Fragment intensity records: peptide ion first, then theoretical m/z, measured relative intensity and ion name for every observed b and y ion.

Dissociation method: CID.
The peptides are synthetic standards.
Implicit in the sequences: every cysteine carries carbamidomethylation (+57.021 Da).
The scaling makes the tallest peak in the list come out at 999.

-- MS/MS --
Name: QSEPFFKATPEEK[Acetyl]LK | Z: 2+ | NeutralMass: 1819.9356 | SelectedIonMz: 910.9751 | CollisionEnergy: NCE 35
M/Z | Relative intensity | Ion
260.20 | 10 | y2
345.14 | 20 | b3
430.30 | 100 | y3
543.31 | 30 | y9 2+
559.34 | 150 | y4
589.26 | 20 | b5
616.85 | 60 | y10 2+
688.39 | 30 | y5
690.38 | 30 | y11 2+
736.33 | 60 | b6
738.91 | 999 | y12 2+
781.38 | 70 | b13 2+
785.44 | 639 | y6
803.43 | 160 | y13 2+
837.92 | 90 | b14 2+
846.95 | 280 | y14 2+
864.43 | 30 | b7
886.49 | 430 | y7
935.46 | 40 | b8
957.53 | 629 | y8
1036.51 | 140 | b9
1085.62 | 410 | y9
1232.69 | 180 | y10
1262.61 | 60 | b11
1379.76 | 40 | y11
1391.65 | 80 | b12
1476.81 | 260 | y12
1561.75 | 40 | b13
1605.85 | 10 | y13
1674.84 | 30 | b14

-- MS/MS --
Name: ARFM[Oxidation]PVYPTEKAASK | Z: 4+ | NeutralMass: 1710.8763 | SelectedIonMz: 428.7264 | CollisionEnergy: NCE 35
M/Z | Relative intensity | Ion
147.11 | 10 | y1
168.78 | 40 | y5 3+
228.15 | 20 | b2
261.63 | 100 | b4 2+
277.82 | 10 | y8 3+
310.15 | 60 | b5 2+
332.18 | 20 | y9 3+
359.69 | 430 | b6 2+
367.71 | 20 | y7 2+
375.21 | 60 | b3
376.22 | 30 | y4
397.55 | 160 | y11 3+
416.23 | 150 | y8 2+
441.22 | 40 | b7 2+
489.75 | 60 | b8 2+
495.59 | 100 | y13 3+
497.76 | 999 | y9 2+
504.31 | 30 | y5
522.25 | 160 | b4
547.30 | 30 | y10 2+
547.62 | 30 | y14 3+
595.82 | 280 | y11 2+

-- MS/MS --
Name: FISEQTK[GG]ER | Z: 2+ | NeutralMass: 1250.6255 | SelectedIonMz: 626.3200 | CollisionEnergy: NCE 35
M/Z | Relative intensity | Ion
261.16 | 190 | b2
304.16 | 130 | y2
348.19 | 70 | b3
388.21 | 50 | y5 2+
477.23 | 40 | b4
496.24 | 819 | y7 2+
546.30 | 220 | y3
552.79 | 100 | y8 2+
605.29 | 70 | b5
647.35 | 370 | y4
706.34 | 40 | b6
775.41 | 320 | y5
904.45 | 170 | y6
948.48 | 80 | b7
991.48 | 999 | y7
1077.52 | 60 | b8

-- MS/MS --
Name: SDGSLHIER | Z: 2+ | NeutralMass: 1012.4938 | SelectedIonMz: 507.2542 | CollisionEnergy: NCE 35
M/Z | Relative intensity | Ion
175.12 | 60 | y1
203.07 | 40 | b2
260.09 | 20 | b3
277.66 | 90 | y4 2+
304.16 | 110 | y2
334.20 | 50 | y5 2+
347.12 | 30 | b4
377.71 | 50 | y6 2+
406.22 | 999 | y7 2+
417.25 | 240 | y3
460.20 | 30 | b5
463.74 | 100 | y8 2+
554.30 | 490 | y4
597.26 | 90 | b6
667.39 | 150 | y5
710.35 | 70 | b7
754.42 | 40 | y6
811.44 | 120 | y7
839.39 | 70 | b8

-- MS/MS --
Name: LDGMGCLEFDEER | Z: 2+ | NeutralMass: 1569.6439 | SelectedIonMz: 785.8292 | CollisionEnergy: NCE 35
M/Z | Relative intensity | Ion
229.12 | 20 | b2
286.14 | 110 | b3
304.16 | 130 | y2
412.67 | 20 | y6 2+
417.18 | 40 | b4
433.20 | 170 | y3
474.20 | 30 | b5
548.23 | 340 | y4
549.23 | 90 | y8 2+
577.74 | 60 | y9 2+
634.23 | 110 | b6
643.26 | 60 | y10 2+
671.77 | 599 | y11 2+
695.30 | 799 | y5
729.29 | 230 | y12 2+
747.32 | 140 | b7
824.34 | 829 | y6
876.36 | 170 | b8
937.43 | 639 | y7
1023.43 | 100 | b9
1097.46 | 310 | y8
1138.45 | 110 | b10
1154.48 | 999 | y9
1267.50 | 50 | b11
1285.52 | 60 | y10
1342.54 | 90 | y11
1396.54 | 40 | b12
1457.57 | 20 | y12

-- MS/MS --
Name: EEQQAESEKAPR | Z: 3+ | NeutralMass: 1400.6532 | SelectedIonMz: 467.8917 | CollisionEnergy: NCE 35
M/Z | Relative intensity | Ion
259.09 | 10 | b2
343.21 | 20 | y3
344.19 | 460 | y6 2+
408.71 | 490 | y7 2+
444.23 | 999 | y8 2+
508.26 | 440 | y9 2+
572.29 | 130 | y10 2+

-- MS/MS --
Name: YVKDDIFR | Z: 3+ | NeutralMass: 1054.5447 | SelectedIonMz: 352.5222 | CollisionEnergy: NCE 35
M/Z | Relative intensity | Ion
161.60 | 20 | y2 2+
175.12 | 30 | y1
218.14 | 40 | y3 2+
253.63 | 20 | b4 2+
263.14 | 120 | b2
311.15 | 190 | b5 2+
322.19 | 999 | y2
333.17 | 10 | y5 2+
367.69 | 110 | b6 2+
397.21 | 549 | y6 2+
435.27 | 90 | y3
446.75 | 440 | y7 2+
506.26 | 10 | b4
550.30 | 10 | y4
621.29 | 210 | b5
665.33 | 40 | y5
734.37 | 10 | b6

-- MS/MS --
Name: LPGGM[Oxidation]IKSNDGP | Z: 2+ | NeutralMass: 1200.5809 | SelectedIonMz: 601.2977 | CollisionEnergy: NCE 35
M/Z | Relative intensity | Ion
173.09 | 10 | y2
211.14 | 20 | b2
288.12 | 20 | y3
325.19 | 20 | b4
402.16 | 20 | y4
439.21 | 20 | y8 2+
457.74 | 20 | b9 2+
467.72 | 30 | y9 2+
472.22 | 80 | b5
489.19 | 40 | y5
496.23 | 40 | y10 2+
515.26 | 200 | b10 2+
543.77 | 110 | b11 2+
544.76 | 999 | y11 2+
585.31 | 140 | b6
617.29 | 80 | y6
713.40 | 50 | b7
730.37 | 60 | y7
877.41 | 30 | y8
914.48 | 10 | b9
934.43 | 30 | y9
991.45 | 150 | y10
1029.50 | 70 | b10
1086.52 | 70 | b11
1088.50 | 10 | y11

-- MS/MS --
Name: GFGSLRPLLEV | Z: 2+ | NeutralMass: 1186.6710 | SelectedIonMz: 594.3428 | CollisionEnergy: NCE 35
M/Z | Relative intensity | Ion
247.13 | 20 | y2
349.15 | 20 | b4
360.21 | 20 | y3
462.23 | 30 | b5
471.28 | 30 | b9 2+
473.30 | 10 | y4
492.30 | 40 | y9 2+
535.80 | 999 | b10 2+
565.83 | 30 | y10 2+
570.35 | 160 | y5
618.34 | 190 | b6
726.45 | 60 | y6
828.47 | 50 | b8
839.53 | 40 | y7
926.57 | 10 | y8
941.56 | 220 | b9
983.59 | 40 | y9
1070.60 | 50 | b10